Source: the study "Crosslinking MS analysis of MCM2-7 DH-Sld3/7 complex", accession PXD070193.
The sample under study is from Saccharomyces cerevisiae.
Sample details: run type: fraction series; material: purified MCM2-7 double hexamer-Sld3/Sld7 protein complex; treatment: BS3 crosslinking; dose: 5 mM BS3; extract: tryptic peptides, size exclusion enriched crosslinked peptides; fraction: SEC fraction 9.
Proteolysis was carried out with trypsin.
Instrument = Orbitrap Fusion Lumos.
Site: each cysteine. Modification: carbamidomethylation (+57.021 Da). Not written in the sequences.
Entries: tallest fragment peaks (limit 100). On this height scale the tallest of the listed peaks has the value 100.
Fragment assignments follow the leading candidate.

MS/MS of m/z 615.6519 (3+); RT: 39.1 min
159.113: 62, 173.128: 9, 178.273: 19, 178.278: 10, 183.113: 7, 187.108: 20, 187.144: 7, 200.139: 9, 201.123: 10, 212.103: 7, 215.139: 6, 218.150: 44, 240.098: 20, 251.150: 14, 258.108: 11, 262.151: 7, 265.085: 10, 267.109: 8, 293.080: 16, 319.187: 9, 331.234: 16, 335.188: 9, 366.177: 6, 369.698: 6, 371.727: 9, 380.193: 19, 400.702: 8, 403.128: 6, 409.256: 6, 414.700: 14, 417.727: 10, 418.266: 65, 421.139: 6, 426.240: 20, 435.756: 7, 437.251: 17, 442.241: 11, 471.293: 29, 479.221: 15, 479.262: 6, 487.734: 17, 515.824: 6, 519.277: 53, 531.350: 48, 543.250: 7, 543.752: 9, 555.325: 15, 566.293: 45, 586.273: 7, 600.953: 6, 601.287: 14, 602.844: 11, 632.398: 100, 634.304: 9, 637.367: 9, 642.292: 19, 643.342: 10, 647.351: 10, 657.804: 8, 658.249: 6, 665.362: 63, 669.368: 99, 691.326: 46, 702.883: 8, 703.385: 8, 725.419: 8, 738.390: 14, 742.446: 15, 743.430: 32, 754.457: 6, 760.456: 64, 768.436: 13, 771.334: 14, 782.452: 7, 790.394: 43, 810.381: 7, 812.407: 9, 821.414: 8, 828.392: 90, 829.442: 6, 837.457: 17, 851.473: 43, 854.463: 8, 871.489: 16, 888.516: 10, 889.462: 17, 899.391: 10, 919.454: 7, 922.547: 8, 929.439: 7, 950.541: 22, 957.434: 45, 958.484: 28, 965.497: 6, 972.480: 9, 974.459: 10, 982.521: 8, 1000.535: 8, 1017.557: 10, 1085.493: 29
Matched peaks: 218.150 y2 +AK, 331.234 y3 +I, 418.266 y4 +S, 531.350 y5 +I, 632.398 y6 +T, 760.456 y7 +Q, 888.516 y8 +Q, 1017.557 y9 +E, 187.108 b2 +SV, 437.251 b4 +LH, 566.293 b5 +E, 665.362 b6 +V, 828.392 b7 +M(diox), 414.700 b7 2+, 957.434 b8 +E, 479.221 b8 2+, 1085.493 b9 +Q, 543.250 b9 2+, 657.804 b11 2+ +QT, 200.139 y2-H2O, 201.123 y2-NH3, 742.446 y7-H2O, 743.430 y7-NH3, 371.727 y7-H2O 2+, 871.489 y8-NH3, 435.756 y8-H2O 2+, 1000.535 y9-NH3, 821.414 y14-NH3 2+, 647.351 b6-H2O, 810.381 b7-H2O, 159.113 a2, 409.256 a4, 637.367 a6, 929.439 a8, 187.144 internal-TI-CO, 215.139 internal-TI, 240.098 internal-EQ-H2O, 251.150 internal-LH, 258.108 internal-EQ, 265.085 internal-M(diox)E-CO, 267.109 internal-HE, 293.080 internal-M(diox)E, 366.177 internal-HEV, 380.193 internal-LHE, 403.128 internal-M(diox)EQ-H2O, 421.139 internal-M(diox)EQ, 479.262 internal-VLHE, 543.752 b9 2+ 13C
Sequences that fit: {"SVLHEVM(diox)EQQTISIAK": "90%"}
Modifications: dioxidation on M7; Elemental formula: C78H133N21O28S; Explained intensity: 57%; Bond coverage: 12 of 15